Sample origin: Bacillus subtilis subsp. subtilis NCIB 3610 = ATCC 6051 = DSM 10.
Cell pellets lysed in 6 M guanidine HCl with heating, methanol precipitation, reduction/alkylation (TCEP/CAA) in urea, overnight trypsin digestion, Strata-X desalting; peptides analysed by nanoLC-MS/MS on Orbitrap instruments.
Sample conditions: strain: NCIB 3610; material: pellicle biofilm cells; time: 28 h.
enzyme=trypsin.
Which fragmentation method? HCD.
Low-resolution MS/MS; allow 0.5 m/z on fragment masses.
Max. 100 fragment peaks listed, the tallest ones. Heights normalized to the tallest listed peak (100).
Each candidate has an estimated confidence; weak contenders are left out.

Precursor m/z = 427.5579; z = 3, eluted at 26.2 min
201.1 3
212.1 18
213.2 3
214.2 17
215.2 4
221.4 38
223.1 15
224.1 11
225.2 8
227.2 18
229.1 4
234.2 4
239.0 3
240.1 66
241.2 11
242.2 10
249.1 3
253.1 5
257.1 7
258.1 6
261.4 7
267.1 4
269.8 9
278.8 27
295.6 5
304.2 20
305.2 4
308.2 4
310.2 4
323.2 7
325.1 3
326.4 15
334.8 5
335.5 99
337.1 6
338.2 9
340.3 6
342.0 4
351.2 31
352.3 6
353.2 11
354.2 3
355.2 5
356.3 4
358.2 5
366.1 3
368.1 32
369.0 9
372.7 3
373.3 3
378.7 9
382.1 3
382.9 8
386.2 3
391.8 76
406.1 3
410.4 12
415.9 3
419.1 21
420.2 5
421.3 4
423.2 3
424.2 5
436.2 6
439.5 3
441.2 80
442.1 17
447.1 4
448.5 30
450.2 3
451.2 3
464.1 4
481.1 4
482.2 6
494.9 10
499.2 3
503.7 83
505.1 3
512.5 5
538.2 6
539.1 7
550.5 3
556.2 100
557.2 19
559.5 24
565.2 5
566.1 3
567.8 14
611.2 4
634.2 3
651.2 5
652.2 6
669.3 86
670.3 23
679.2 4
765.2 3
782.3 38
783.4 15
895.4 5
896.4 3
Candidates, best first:
1. EQQLLLDHER	0.99
Elemental formula: C54H89N17O19
Theoretical neutral mass: 1279.6521 Da
Precursor mass error: -0.2 ppm
Explained intensity: 56%
Protein: Uncharacterized NAD(P)H oxidoreductase YrkL (yrkL, P54439)
Protein positions: 50-59
Neutral mass: 1279.652 Da
Annotation:
240.1 → b2-H2O
278.8 → y4^2+
304.2 → y2
326.4 → y5-H2O^2+
335.5 → y5^2+
368.1 → b3-H2O
369.0 → b3-H2O 13C
386.2 → b3
391.8 → y6^2+
441.2 → y3
442.1 → y3 13C
448.5 → y7^2+
482.2 → b4-NH3
499.2 → b4
538.2 → y4-H2O
556.2 → y4
557.2 → y4 13C
669.3 → y5
670.3 → y5 13C
782.3 → y6
783.4 → y6 13C
895.4 → y7
896.4 → y7 13C